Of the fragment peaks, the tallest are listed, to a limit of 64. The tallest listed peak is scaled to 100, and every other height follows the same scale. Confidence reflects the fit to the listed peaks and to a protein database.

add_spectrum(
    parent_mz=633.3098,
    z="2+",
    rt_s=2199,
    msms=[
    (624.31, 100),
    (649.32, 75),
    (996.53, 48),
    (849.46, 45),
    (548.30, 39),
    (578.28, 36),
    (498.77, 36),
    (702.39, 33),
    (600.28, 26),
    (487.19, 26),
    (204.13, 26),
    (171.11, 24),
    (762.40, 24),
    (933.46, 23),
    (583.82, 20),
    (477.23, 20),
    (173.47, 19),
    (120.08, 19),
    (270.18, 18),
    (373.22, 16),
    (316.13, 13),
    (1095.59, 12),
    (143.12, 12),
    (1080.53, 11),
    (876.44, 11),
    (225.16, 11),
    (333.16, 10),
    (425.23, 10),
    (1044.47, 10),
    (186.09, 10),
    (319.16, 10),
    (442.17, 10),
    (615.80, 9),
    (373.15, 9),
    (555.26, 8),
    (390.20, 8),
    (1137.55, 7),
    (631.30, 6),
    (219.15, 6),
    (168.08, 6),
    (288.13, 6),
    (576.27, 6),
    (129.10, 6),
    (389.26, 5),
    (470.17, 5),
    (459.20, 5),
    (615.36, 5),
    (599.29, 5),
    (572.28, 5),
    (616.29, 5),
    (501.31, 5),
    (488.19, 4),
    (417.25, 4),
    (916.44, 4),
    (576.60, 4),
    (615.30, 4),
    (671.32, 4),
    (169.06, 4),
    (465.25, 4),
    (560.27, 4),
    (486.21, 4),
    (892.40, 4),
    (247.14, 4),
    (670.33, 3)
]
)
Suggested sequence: QGFGNIATSADGK - 99%
Formula: C53H84N16O20
Mass error: +0.2 ppm
Matched intensity: 54%
Cleavages seen: 11 of 12
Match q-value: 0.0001
Order taken from the database: G12-K13
Assigned peaks: 204.13 is y2+; 319.16 is y3+; 390.20 is y4+; 477.23 is y5+; 578.28 is y6+; 649.32 is y7+; 762.40 is y8+; 876.44 is y9+; 933.46 is y10+; 1080.53 is y11+; 1137.55 is y12+; 186.09 is b2+; 333.16 is b3+; 129.10 is y1-H2O+; 560.27 is y6-H2O+; 631.30 is y7-H2O+; 916.44 is y10-NH3+; 168.08 is b2-H2O+; 169.06 is b2-NH3+; 316.13 is b3-NH3+; 373.15 is b4-NH3+; 486.21 is b5-H2O+; 487.19 is b5-NH3+; 599.29 is b6-H2O+; 600.28 is b6-NH3+; 670.33 is b7-H2O+; 671.32 is b7-NH3+; 1044.47 is b11-H2O+; 624.31 is parent-H2O++; 120.08 is imm(F)
Probable co-eluting peptide: VAVFFSNKPTR [z=2] - 171.11 is b2+; 270.18 is b3+; 373.22 is y3+; 417.25 is b4+; 501.31 is y4+; 615.36 is y5+; 702.39 is y6+; 849.46 is y7+; 996.53 is y8+; 1095.59 is y9+

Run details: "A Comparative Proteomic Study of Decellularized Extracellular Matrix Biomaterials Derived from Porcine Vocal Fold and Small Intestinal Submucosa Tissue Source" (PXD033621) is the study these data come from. Sampled organism(s): Sus scrofa. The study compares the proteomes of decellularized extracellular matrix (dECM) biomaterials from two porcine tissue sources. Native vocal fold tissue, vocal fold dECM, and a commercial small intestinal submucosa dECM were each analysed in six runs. Sample details: material: small intestinal submucosa; treatment: decellularized (commercial). Proteins were subjected to digestion with trypsin. Instrument | Orbitrap Fusion.